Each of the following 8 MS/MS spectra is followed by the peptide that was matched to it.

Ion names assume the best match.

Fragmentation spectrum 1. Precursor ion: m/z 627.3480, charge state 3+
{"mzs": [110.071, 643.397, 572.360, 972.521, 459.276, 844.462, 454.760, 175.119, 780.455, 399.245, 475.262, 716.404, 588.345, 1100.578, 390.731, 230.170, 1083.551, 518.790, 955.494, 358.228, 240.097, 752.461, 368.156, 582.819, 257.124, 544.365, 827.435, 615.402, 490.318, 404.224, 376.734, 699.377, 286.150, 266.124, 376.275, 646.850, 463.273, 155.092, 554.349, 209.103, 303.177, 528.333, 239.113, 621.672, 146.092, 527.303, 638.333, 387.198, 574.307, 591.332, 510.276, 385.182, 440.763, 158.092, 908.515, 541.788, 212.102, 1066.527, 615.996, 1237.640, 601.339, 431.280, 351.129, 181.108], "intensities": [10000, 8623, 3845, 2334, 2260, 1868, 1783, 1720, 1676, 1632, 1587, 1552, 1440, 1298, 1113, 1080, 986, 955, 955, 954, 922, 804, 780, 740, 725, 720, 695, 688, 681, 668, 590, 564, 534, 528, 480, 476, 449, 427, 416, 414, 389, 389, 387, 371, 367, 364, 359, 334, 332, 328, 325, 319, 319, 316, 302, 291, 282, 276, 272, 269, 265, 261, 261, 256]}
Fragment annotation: 110.071 -> Imm-H | 158.092 -> y1-NH3 | 175.119 -> y1 | 181.108 -> AH-CO internal | 209.103 -> AH internal | 230.170 -> tag ion | 257.124 -> QQ internal | 266.124 -> HQ internal | 286.150 -> y2-NH3 | 303.177 -> y2 | 358.228 -> b1 | 385.182 -> QQQ internal | 387.198 -> y3-NH3 | 390.731 -> b5²⁺ | 404.224 -> y3 | 431.280 -> a2 | 454.760 -> b6²⁺ | 459.276 -> b2 | 475.262 -> y4 | 510.276 -> b7-NH3²⁺ | 518.790 -> b7²⁺ | 541.788 -> y9-H2O²⁺ | 544.365 -> a3 | 554.349 -> b3-H2O | 572.360 -> b3 | 574.307 -> b8-NH3²⁺ | 582.819 -> b8²⁺ | 588.345 -> y5 | 615.402 -> a4 | 621.672 -> prec-NH3³⁺ | 638.333 -> b9-NH3²⁺ | 643.397 -> b4 | 646.850 -> b9²⁺ | 699.377 -> y6-NH3 | 716.404 -> y6 | 752.461 -> a5 | 780.455 -> b5 | 827.435 -> y7-NH3 | 844.462 -> y7 | 908.515 -> b6 | 955.494 -> y8-NH3 | 972.521 -> y8 | 1083.551 -> y9-NH3 | 1100.578 -> y9 | 1237.640 -> y10
Call: [+229.1629]-QTLAHQQQQLATQR [very strong]

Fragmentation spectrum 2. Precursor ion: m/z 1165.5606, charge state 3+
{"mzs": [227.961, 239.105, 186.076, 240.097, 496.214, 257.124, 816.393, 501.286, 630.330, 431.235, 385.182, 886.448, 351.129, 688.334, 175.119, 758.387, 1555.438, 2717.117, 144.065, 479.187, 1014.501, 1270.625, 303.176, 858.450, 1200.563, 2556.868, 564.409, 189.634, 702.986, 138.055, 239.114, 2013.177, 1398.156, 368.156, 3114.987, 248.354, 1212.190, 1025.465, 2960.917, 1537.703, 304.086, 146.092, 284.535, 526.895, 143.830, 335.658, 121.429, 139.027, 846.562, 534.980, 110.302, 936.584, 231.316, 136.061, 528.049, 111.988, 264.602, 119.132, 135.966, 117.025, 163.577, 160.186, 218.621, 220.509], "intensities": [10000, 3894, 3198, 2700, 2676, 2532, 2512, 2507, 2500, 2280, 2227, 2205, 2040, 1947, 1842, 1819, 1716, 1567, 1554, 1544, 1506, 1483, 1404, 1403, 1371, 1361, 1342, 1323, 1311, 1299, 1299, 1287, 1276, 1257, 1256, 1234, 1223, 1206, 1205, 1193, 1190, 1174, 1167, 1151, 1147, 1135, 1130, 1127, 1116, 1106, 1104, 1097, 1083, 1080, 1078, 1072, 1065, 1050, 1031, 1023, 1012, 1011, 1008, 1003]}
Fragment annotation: 175.119 -> y1 | 303.176 -> y2 | 385.182 -> QQQ internal | 431.235 -> y3 | 501.286 -> b3 | 630.330 -> b4 | 688.334 -> y5 | 758.387 -> b5 | 816.393 -> y6 | 858.450 -> a6 | 886.448 -> b6 | 1014.501 -> b7 | 1200.563 -> y9 | 1270.625 -> b9
Call: [+229.1629]-EAAEQQQQQQQQQQQQQQQQQQEQQR [strong]

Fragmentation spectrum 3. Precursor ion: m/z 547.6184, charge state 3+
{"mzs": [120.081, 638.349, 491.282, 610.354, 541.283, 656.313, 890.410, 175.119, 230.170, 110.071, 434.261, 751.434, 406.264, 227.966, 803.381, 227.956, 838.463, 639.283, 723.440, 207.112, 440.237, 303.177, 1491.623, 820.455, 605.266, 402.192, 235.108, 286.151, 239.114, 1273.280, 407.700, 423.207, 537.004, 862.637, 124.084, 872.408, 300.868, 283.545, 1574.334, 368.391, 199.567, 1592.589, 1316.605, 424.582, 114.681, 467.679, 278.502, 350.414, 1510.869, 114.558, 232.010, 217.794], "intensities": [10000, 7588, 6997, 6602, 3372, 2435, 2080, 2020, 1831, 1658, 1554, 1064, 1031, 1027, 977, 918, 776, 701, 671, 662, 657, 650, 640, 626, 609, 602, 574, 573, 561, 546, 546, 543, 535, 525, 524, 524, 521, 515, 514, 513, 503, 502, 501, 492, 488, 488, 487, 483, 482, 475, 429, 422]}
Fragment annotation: 110.071 -> Imm-H | 120.081 -> Imm-F | 175.119 -> y1 | 207.112 -> SF-CO internal | 230.170 -> tag ion | 235.108 -> SF internal | 239.114 -> TH internal | 286.151 -> y2-NH3 | 303.177 -> y2 | 402.192 -> y6²⁺ | 406.264 -> a2 | 423.207 -> y3-NH3 | 434.261 -> b2 | 440.237 -> y3 | 491.282 -> b3 | 541.283 -> y4 | 610.354 -> a4 | 638.349 -> b4 | 639.283 -> y5-NH3 | 656.313 -> y5 | 723.440 -> a5 | 751.434 -> b5 | 803.381 -> y6 | 820.455 -> b6-H2O | 838.463 -> b6 | 872.408 -> y7-H2O | 890.410 -> y7
Call: [+229.1629]-GFGFLSFDTHQR [very strong]

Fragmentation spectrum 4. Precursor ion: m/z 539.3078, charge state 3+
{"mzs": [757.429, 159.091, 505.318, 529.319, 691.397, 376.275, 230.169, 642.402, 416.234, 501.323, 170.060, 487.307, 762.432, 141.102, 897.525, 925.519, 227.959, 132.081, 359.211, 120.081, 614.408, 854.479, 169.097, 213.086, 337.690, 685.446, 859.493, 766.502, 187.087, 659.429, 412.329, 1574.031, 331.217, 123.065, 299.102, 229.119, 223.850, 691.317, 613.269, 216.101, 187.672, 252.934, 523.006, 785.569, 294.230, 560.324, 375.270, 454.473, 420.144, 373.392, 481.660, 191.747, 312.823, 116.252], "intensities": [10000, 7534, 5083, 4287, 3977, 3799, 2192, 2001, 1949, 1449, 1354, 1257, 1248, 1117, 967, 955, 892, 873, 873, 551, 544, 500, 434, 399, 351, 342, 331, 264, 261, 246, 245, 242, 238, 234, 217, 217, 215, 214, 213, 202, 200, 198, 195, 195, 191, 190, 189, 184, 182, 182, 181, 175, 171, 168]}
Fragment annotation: 141.102 -> PA-CO internal | 159.091 -> Imm-W | 169.097 -> PA internal | 213.086 -> DP internal | 229.119 -> LD internal | 230.169 -> tag ion | 331.217 -> a1 | 337.690 -> y3-NH3²⁺ | 359.211 -> b1 | 376.275 -> y1 | 416.234 -> b2 | 487.307 -> y2-H2O | 501.323 -> a3 | 505.318 -> y2 | 529.319 -> b3 | 614.408 -> a4 | 642.402 -> b4 | 691.397 -> y3 | 757.429 -> b5 | 762.432 -> y4 | 854.479 -> b6 | 859.493 -> y5 | 897.525 -> a7 | 925.519 -> b7
Call: [+229.1629]-EGLLDPAWEK[+229.1629] [very strong]

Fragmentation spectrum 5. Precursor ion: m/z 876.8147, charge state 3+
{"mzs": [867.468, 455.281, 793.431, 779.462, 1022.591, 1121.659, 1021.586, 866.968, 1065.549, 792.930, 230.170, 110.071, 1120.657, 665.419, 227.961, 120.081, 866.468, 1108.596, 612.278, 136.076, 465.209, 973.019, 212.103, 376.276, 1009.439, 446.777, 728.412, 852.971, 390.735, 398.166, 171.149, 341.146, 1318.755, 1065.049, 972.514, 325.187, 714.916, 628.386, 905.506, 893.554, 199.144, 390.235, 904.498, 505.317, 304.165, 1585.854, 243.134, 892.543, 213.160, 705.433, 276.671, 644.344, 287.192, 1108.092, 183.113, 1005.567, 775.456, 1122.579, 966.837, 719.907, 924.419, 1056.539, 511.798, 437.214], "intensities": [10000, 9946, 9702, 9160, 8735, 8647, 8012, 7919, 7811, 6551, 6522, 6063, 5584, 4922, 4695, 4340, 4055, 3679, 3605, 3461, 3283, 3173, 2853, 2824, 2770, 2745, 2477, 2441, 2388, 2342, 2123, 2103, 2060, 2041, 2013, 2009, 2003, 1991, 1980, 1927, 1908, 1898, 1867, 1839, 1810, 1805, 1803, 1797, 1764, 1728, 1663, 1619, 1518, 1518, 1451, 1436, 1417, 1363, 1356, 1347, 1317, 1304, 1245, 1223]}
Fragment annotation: 110.071 -> Imm-H | 120.081 -> Imm-F | 230.170 -> tag ion | 287.192 -> b1 | 325.187 -> PLN internal | 341.146 -> PNE internal | 398.166 -> PNEG internal | 455.281 -> b3 | 465.209 -> PTHE internal | 612.278 -> PTHEF internal | 665.419 -> b5 | 728.412 -> b12²⁺ | 779.462 -> b6 | 792.930 -> b13²⁺ | 793.431 -> b13²⁺ iso1 | 866.468 -> b14²⁺ | 866.968 -> b14²⁺ iso1 | 867.468 -> b14²⁺ iso2 | 892.543 -> b7 | 893.554 -> b7 iso1 | 1021.586 -> b8 | 1022.591 -> b8 iso1 | 1056.539 -> b18-NH3²⁺ | 1065.049 -> b18²⁺ | 1120.657 -> b9 | 1318.755 -> b11
Call: [+229.1629]-GPAPLNLEVPTHEFPNEGLLVVG [very strong]

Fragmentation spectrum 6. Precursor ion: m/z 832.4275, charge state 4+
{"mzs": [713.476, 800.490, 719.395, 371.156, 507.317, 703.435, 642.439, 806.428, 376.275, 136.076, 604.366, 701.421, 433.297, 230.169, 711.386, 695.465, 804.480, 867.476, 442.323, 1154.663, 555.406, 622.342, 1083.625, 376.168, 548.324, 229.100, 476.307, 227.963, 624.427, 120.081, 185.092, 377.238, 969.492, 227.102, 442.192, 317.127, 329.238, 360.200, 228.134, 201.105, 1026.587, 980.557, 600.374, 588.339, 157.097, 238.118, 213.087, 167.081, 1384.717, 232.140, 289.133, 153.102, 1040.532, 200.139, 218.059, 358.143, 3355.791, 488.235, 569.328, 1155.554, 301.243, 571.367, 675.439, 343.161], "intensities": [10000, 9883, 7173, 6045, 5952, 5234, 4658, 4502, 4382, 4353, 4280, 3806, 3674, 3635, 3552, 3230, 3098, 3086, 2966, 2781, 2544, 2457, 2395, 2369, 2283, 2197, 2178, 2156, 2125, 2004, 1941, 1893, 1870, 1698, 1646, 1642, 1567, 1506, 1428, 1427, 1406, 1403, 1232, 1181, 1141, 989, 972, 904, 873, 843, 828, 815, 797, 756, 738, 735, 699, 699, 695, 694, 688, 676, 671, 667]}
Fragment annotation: 120.081 -> Imm-F | 136.076 -> Imm-Y | 157.097 -> GV internal | 167.081 -> PS-H2O internal | 185.092 -> PS internal | 200.139 -> NL-CO internal | 201.105 -> PM-CO internal | 213.087 -> PD internal | 218.059 -> C[+57.0215]G internal | 228.134 -> NL internal | 229.100 -> PM internal | 230.169 -> tag ion | 301.243 -> a1 | 317.127 -> VC[+57.0215]G internal | 329.238 -> b1 | 343.161 -> NLD internal | 360.200 -> y4²⁺ | 371.156 -> PSAD internal | 376.168 -> PMF internal | 376.275 -> y1 | 442.192 -> PSADA internal | 442.323 -> b2 | 507.317 -> y2 | 555.406 -> b3 | 622.342 -> y3 | 624.427 -> b4-H2O | 642.439 -> b4 | 695.465 -> b5-H2O | 713.476 -> b5 | 719.395 -> y4 | 806.428 -> y5 | 969.492 -> y6 | 1040.532 -> y7 | 1083.625 -> b9 | 1154.663 -> b10 | 1155.554 -> y8
Call: [+229.1629]-VIISAPSADAPMFVC[+57.0215]GVNLDAYSPDMK[+229.1629] [very strong]

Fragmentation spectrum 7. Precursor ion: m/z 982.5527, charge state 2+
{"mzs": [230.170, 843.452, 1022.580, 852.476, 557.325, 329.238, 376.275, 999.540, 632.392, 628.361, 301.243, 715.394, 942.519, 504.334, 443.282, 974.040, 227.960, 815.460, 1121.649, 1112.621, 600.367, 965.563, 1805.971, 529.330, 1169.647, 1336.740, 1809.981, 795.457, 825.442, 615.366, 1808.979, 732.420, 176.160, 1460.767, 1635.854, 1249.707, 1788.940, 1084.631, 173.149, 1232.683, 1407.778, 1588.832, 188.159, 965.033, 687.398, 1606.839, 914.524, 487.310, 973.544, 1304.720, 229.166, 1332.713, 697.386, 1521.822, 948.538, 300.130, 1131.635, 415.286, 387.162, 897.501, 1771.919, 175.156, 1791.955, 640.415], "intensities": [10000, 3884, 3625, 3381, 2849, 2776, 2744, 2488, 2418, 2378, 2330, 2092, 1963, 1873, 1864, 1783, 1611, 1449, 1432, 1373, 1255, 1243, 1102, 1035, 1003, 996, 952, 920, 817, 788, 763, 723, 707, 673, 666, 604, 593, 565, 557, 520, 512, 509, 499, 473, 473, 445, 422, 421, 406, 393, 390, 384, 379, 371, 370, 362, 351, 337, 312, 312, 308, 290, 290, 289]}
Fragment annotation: 230.170 -> tag ion | 300.130 -> NNA internal | 301.243 -> a1 | 329.238 -> b1 | 376.275 -> y1 | 387.162 -> NNAS internal | 415.286 -> a2 | 443.282 -> b2 | 487.310 -> y2-NH3 | 504.334 -> y2 | 529.330 -> a3 | 557.325 -> b3 | 600.367 -> a4 | 615.366 -> y3-NH3 | 628.361 -> b4 | 632.392 -> y3 | 687.398 -> a5 | 697.386 -> b5-H2O | 715.394 -> b5 | 795.457 -> y4 | 815.460 -> a6 | 825.442 -> b6-H2O | 843.452 -> b6 | 852.476 -> y5 | 914.524 -> a7 | 942.519 -> b7 | 948.538 -> y6-NH3 | 965.563 -> y6 | 973.544 -> prec-H2O²⁺ | 974.040 -> prec-NH3²⁺ | 999.540 -> b8 | 1022.580 -> y7 | 1084.631 -> a9 | 1112.621 -> b9 | 1121.649 -> y8 | 1169.647 -> b10 | 1232.683 -> y9-NH3 | 1249.707 -> y9 | 1304.720 -> a11 | 1332.713 -> b11 | 1336.740 -> y10 | 1407.778 -> y11 | 1460.767 -> b12 | 1521.822 -> y12 | 1588.832 -> b13 | 1635.854 -> y13
Call: [+229.1629]-VNNASQVGLGYQQK[+229.1629] [very strong]

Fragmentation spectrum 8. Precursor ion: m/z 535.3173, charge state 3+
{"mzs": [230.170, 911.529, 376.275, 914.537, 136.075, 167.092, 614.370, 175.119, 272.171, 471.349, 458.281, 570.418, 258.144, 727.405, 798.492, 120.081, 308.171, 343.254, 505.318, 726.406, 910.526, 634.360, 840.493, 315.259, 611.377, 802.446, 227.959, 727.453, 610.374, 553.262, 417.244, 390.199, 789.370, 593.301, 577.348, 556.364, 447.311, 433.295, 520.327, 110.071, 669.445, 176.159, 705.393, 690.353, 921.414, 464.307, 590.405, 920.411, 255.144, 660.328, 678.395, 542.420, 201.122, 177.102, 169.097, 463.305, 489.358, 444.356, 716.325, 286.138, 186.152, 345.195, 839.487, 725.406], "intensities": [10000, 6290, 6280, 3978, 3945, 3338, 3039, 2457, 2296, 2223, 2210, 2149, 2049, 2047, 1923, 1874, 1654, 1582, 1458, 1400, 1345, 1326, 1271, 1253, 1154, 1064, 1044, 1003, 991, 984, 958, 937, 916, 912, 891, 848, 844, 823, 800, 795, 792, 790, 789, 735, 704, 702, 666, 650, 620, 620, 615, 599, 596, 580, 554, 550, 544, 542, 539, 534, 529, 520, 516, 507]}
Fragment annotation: 230.170 -> tag ion | 345.195 -> b1 | 376.275 -> y1 | 433.295 -> y2 | 458.281 -> b2 | 520.327 -> y3 | 577.348 -> y4 | 614.370 -> b4 | 678.395 -> y5 | 727.453 -> b5 | 798.492 -> b6
Call: [+229.1629]-DLVGIAQTGSGK[+229.1629] [very strong]

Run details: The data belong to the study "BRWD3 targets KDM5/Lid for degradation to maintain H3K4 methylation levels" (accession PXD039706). Sample: Drosophila melanogaster. enzyme=trypsin. Fragmentation: HCD; instrument: Orbitrap Fusion.